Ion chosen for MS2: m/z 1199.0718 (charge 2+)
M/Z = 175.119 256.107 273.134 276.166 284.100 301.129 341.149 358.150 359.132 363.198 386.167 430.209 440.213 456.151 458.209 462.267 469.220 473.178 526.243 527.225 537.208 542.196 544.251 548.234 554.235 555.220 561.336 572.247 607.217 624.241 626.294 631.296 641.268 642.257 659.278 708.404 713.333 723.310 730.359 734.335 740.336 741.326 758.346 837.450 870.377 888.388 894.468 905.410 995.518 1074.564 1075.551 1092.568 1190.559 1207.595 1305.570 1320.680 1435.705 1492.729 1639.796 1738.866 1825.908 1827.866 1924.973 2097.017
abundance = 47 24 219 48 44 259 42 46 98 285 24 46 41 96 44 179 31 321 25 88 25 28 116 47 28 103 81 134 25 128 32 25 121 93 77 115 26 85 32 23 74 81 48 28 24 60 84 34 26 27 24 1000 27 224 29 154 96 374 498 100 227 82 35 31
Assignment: NWGDVSVFGDLDPTGEFVVSTR
Confidence: very strong
Also possible: none in contention
Mods: none; Chemical formula: C107H157N27O36; Precursor mass error: +0.2 ppm; Matched intensity: 86%; Bond coverage: 20 of 21; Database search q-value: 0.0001; From protein: arginine kinase (PSYICH_LOCUS4145, A0A9P0CNS8); Residues: 103-124; Protein's organism: Psylliodes chrysocephalus; Precursor neutral mass: 2396.129 Da; Residues the ladder does not order: N1-W2
Fragment ions:
175.119,y1
273.134,a2
276.166,y2
284.100,b2-NH3
301.129,b2
358.150,b3
359.132,internal WGD
363.198,y3
456.151,b4-NH3
462.267,y4
473.178,b4
544.251,a5
554.235,b5-H2O
555.220,b5-NH3
561.336,y5
572.247,b5
641.268,b6-H2O
642.257,b6-NH3
659.278,b6
708.404,y6
740.336,b7-H2O
741.326,b7-NH3
758.346,b7
837.450,y7
888.388,b8-NH3
894.468,y8
905.410,b8
995.518,y9
1074.564,y10-H2O
1075.551,y10-NH3
1092.568,y10
1207.595,y11
1305.570,b12
1320.680,y12
1435.705,y13
1492.729,y14
1639.796,y15
1738.866,y16
1825.908,y17
1924.973,y18
2097.017,y20

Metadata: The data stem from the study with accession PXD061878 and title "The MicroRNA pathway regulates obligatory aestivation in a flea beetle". Species: Psylliodes chrysocephalus. Conditions of this sample: material: whole body, adult females (pool of 4). Digestion was done with trypsin. MS/MS on Q Exactive, fragmentation by HCD.